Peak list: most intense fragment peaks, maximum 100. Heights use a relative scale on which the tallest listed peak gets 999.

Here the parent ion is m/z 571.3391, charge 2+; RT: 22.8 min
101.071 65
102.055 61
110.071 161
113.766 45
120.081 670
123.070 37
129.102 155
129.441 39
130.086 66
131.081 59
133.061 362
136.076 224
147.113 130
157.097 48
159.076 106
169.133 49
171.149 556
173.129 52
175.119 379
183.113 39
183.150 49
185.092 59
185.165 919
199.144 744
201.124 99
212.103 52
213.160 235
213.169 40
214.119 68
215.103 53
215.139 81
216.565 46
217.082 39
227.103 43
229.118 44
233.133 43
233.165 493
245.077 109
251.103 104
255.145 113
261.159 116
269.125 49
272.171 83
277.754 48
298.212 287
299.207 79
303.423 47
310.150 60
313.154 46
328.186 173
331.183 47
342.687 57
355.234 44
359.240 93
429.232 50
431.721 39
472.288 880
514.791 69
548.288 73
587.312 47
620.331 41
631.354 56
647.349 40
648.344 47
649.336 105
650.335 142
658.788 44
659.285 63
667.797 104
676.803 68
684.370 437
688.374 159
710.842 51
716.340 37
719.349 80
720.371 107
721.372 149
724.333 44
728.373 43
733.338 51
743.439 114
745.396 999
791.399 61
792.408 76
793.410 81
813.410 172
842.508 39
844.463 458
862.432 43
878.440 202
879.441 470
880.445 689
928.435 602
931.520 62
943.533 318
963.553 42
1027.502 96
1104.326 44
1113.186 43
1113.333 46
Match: VVVVGGGTVAQR
Estimated probability: 99%
Alternatives: none close
Elemental formula: C49H88N16O15
Intensity explained: 27%
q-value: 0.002
From protein: uroporphyrinogen-III C-methyltransferase (cysG, I6X5I7)
Fragment ions: {"imm. Q": 101.071, "a2": 171.149, "y1": 175.119, "b2": 199.144, "internal VGG": 214.119, "b3": 298.212, "internal VVVG": 355.234, "y6": 631.354, "y7": 688.374, "y8-NH3": 728.373, "y8": 745.396, "y9": 844.463, "y10": 943.533}

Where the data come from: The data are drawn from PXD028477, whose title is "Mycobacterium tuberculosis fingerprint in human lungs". Organisms in this study: Homo sapiens and Mycobacterium tuberculosis H37Rv. Cleavage enzyme: trypsin. Instrument: Q Exactive HF-X.